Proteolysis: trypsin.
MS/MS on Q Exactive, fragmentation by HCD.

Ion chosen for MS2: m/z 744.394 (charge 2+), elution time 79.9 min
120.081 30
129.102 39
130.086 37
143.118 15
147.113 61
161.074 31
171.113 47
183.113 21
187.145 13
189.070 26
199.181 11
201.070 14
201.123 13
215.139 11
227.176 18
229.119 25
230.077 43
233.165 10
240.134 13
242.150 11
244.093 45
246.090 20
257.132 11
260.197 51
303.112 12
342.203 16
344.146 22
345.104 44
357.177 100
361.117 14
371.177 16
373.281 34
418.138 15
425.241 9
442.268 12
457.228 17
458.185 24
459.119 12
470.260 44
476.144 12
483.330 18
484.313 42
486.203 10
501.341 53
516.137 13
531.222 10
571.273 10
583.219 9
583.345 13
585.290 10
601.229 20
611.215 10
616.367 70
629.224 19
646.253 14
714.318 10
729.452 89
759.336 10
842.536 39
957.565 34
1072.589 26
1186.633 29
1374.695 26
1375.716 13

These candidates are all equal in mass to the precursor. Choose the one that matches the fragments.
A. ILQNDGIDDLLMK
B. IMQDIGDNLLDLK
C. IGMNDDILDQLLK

Result: C, IGMNDDILDQLLK. How many b and y ions does each candidate match? 3 for A, 3 for B and 15 for C.

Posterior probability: 0.99
Marked peaks: 129.102 y1-18; 130.086 y1-17; 143.118 a2; 147.113 y1; 161.074 internal GM-28; 171.113 b2; 189.070 internal GM; 199.181 internal IL-28; 201.123 internal DI-28; 227.176 internal IL; 229.119 internal DI; 230.077 internal ND; 242.150 internal QL; 244.093 internal DQ; 246.090 internal MN; 260.197 y2; 303.112 internal GMN; 342.203 internal DIL; 344.146 internal DDI; 345.104 internal NDD; 357.177 internal LDQ; 361.117 internal MND; 373.281 y3; 418.138 internal GMND; 457.228 internal DDIL; 458.185 internal NDDI; 470.260 internal ILDQ; 476.144 internal MNDD; 483.330 y4-18; 484.313 y4-17; 501.341 y4; 531.222 b5; 616.367 y5; 629.224 b6-17; 646.253 b6; 729.452 y6; 759.336 b7; 842.536 y7; 957.565 y8; 1072.589 y9; 1186.633 y10; 1374.695 y12